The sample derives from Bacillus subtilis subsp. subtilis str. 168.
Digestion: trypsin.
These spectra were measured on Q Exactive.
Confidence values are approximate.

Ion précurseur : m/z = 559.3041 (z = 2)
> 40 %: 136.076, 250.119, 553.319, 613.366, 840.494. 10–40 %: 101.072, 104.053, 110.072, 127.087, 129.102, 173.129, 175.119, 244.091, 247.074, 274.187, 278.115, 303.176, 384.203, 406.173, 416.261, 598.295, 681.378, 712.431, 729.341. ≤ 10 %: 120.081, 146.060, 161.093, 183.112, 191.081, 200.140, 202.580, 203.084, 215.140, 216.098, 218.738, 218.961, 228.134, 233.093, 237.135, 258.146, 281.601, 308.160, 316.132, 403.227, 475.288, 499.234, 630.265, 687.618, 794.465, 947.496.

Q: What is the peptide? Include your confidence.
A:
#1 NYQVPLEVR (0.99)

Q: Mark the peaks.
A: immonium Q (101.072); immonium Y (136.076); y1 (175.119); QV-CO internal (200.140); QV internal (228.134); a2 (250.119); y2 (274.187); b2 (278.115); y3 (403.227); b3 (406.173); y5 (613.366); y6 (712.431); y7 (840.494)

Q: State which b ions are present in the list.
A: b2 and b3.

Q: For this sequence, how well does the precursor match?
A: The calculated m/z comes out at 559.3037, for an error of +0.8 ppm.

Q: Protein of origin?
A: Aspartokinase 2 (lysC, P08495), residues 221 to 229.